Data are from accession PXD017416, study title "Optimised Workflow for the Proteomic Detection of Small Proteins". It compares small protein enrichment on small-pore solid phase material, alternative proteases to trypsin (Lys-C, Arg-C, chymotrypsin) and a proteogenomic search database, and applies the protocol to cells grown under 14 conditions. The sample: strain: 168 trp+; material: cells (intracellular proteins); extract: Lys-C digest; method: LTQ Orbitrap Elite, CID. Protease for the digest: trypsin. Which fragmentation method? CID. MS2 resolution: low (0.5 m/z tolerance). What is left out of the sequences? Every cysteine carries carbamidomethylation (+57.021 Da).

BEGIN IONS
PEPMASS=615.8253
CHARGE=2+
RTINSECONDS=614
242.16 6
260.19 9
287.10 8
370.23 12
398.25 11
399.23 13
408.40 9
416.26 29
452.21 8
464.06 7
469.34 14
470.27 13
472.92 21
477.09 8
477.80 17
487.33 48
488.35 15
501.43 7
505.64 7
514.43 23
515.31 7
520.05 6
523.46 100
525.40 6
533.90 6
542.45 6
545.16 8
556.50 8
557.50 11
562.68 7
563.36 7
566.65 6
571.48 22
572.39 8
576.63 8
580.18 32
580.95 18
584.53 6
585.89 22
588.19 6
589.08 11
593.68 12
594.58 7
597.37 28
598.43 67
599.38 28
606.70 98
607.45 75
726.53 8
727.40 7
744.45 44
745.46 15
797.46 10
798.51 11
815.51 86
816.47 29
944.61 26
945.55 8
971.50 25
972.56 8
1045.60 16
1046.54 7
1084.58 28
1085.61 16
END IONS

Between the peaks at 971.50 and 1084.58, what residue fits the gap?
For a gap of 113.08, the match is leucine or isoleucine (L/I), with residue mass 113.08.

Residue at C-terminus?
Lysine [K].

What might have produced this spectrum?
ANTEAEQARIK [0.99]

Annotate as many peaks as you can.
242.16 y(2)-H2O, 260.19 y(2), 287.10 b(3), 398.25 b(4)-H2O, 399.23 b(4)-NH3, 408.40 y(7) 2+, 416.26 b(4) or y(3), 469.34 y(4)-H2O or b(5)-H2O, 472.92 y(8) 2+, 487.33 y(4), 488.35 y(4) isotope, 523.46 y(9) 2+, 580.18 y(10) 2+, 598.43 y(5)-NH3 or b(6)-H2O, 606.70 precursor-H2O 2+, 744.45 y(6), 745.46 y(6) isotope, 797.46 y(7)-H2O or b(8)-H2O, 798.51 y(7)-NH3, 815.51 y(7), 816.47 y(7) isotope, 944.61 y(8), 945.55 y(8) isotope, 971.50 b(9), 972.56 b(9) isotope, 1045.60 y(9), 1046.54 y(9) isotope, 1084.58 b(10), 1085.61 b(10) isotope

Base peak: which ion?
That's y(9) 2+ at m/z 523.46, in other words the last 9 residues (TEAEQARIK), charge 2+.